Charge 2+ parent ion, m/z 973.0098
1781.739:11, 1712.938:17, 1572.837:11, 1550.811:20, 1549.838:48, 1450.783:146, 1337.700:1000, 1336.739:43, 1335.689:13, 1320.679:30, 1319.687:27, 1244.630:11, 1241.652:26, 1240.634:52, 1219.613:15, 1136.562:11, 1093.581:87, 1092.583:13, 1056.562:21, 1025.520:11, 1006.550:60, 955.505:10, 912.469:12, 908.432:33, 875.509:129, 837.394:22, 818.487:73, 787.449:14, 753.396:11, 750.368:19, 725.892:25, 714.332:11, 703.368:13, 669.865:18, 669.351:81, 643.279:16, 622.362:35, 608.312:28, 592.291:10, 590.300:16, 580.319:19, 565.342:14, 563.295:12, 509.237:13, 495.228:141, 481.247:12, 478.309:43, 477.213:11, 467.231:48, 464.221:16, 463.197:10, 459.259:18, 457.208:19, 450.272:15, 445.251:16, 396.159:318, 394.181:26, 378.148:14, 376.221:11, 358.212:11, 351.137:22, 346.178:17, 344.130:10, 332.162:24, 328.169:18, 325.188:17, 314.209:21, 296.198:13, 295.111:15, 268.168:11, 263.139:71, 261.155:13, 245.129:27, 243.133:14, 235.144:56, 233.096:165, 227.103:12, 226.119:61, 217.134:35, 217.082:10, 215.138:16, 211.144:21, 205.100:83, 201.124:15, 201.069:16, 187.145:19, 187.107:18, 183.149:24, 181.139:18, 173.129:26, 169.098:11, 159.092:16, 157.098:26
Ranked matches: {"TMYVLPFSMGPVGSPLSR(+6.02)": "99%"}
Modified residues: a heavy SILAC label on R18 | Formula: C82[13C]6H139N21O24S2 | Monoisotopic mass: 1943.9945 Da | Cleavages seen: 14 of 17 | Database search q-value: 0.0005 | From protein: Phosphoenolpyruvate carboxykinase [GTP], mitochondrial (PCK2, Q16822) | Residues: 156-173 | Precursor neutral mass: 1944.005 Da
Fragment ions:
- y13, 1337.700
- b3, 396.159
- b2, 233.096
- y14, 1450.783
- b4, 495.228
- y9, 875.509
- y11, 1093.581
- a2, 205.100
- y13^2+, 669.351
- y8, 818.487
- int YV, 263.139
- y10, 1006.550
- int YV-28, 235.144
- y12, 1240.634
- y15, 1549.838
- a4, 467.231
- y4, 478.309
- int PF-28, 217.134
- y6, 622.362
- y13-17, 1320.679
- b5, 608.312
- int PF, 245.129
- y13-18, 1319.687
- int VG, 157.098
- int MYV, 394.181
- int LS-28, 173.129
- y14^2+, 725.892
- int PFS, 332.162
- int LP-28, 183.149
- int LP, 211.144
- a5, 580.319
- y1, 181.139
- y16, 1712.938
- b5-18, 590.300
- int MY, 295.111
- int LS, 201.124
- y5, 565.342
- b3-18, 378.148
- b4-18, 477.213
- int LPF, 358.212
- int YVL, 376.221
- y2, 268.168

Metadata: Origin (species): Homo sapiens. Recorded for this sample: strain: HAP1; material: cells; dose: 5 µM; time: 4 hours; extract: diGly (ubiquitin remnant) peptide enrichment. The peptides come from proteins digested with trypsin. The mass spectrometer used was Q Exactive Plus, with HCD as the fragmentation method.